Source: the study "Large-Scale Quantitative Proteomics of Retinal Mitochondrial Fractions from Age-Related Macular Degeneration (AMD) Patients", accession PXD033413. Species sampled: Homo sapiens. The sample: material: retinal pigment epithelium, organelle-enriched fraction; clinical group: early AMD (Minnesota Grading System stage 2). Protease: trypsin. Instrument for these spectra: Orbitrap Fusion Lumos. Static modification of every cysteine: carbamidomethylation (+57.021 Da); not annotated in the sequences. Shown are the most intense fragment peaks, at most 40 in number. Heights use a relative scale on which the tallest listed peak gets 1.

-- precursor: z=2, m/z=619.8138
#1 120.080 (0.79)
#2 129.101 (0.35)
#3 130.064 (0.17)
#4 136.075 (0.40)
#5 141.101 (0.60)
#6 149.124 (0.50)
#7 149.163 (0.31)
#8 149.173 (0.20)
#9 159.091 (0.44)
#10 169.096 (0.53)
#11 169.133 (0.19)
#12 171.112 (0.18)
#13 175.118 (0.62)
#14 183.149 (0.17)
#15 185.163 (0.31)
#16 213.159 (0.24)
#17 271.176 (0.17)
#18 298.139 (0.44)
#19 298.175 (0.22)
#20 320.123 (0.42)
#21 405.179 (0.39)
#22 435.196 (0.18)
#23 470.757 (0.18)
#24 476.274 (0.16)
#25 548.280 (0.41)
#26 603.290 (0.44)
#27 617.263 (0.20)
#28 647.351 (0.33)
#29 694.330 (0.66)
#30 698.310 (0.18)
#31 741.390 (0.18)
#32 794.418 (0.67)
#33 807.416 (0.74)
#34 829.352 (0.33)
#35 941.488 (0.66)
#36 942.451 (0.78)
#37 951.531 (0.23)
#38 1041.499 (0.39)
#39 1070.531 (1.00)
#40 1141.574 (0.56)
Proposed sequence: PAEFFVLMER (prob. 99%)
Modified residues: none; Share of listed intensity explained: 46%; Bonds covered: 8 of 9; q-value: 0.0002; Protein match: Small ribosomal subunit protein mS26 (MRPS26, Q9BYN8); Observed mass: 1237.613 Da; Termini: one end was not made by the enzyme
Fragment assignments: 1070.531 y8, 120.080 Imm-F, 794.418 y6, 941.488 y7, 175.118 y1, 141.101 a2, 1141.574 y9, 169.096 b2, 298.139 b3, 548.280 y4, 647.351 y5, 185.163 int. VL-CO, 213.159 int. VL, 435.196 y3